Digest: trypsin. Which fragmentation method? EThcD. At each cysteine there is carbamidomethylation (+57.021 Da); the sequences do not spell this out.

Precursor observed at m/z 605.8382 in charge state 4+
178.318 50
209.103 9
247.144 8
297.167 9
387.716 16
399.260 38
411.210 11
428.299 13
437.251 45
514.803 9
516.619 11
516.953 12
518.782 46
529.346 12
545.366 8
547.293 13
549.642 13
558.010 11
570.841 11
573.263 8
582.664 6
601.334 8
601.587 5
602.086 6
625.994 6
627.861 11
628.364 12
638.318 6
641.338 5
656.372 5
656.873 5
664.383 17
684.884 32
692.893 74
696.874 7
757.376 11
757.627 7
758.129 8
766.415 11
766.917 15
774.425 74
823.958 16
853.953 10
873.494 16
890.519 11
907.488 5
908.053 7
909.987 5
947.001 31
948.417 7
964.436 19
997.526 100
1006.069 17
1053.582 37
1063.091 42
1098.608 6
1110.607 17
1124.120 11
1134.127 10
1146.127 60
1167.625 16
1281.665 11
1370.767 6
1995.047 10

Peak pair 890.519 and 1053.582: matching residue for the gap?
Taking the difference yields 163.063, in agreement with tyrosine (Y), residue mass 163.063.

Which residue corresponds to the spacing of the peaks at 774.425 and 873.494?
The interval measures 99.069 and matches valine (V), residue mass 99.068.

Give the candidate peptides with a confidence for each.
HAANIPAVVYGGNKPAESVTILAK (0.99)

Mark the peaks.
[(209.103, "b2"), (297.167, "c3"), (387.716, "b8++"), (399.260, "int(TILA)"), (411.210, "c4"), (428.299, "z4"), (437.251, "b9++"), (514.803, "y10++"), (516.619, "y15+++"), (516.953, "y15+++ M+1"), (518.782, "b10++"), (529.346, "z5"), (545.366, "y5"), (547.293, "b11++"), (549.642, "y16+++"), (570.841, "z11++"), (582.664, "y17+++"), (601.334, "parent-H2O++++"), (601.587, "parent-H2O++++ M+1"), (625.994, "b19+++"), (627.861, "z12++"), (628.364, "z12++ M+1"), (641.338, "c13++"), (656.372, "z13++"), (656.873, "z13++ M+1"), (664.383, "y13++"), (684.884, "z14++"), (692.893, "y14++"), (696.874, "b14++"), (766.415, "z15++"), (766.917, "z15++ M+1"), (774.425, "b8"), (823.958, "y16++"), (853.953, "c17++"), (873.494, "b9"), (890.519, "c9"), (947.001, "c19++"), (997.526, "c20++"), (1006.069, "z20++"), (1053.582, "c10"), (1063.091, "z21++"), (1098.608, "z22++"), (1110.607, "c11"), (1134.127, "z23++"), (1146.127, "c23++"), (1167.625, "c12"), (1281.665, "c13")]

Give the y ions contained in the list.
y5, y10, y13, y14, y15, y16 and y17.

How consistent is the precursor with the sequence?
Theoretical m/z = 605.8379, thus error = +0.6 ppm.

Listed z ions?
z4, z5, z11, z12, z13, z14, z15, z20, z21, z22 and z23.

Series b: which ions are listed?
b2, b8, b9, b10, b11, b14 and b19.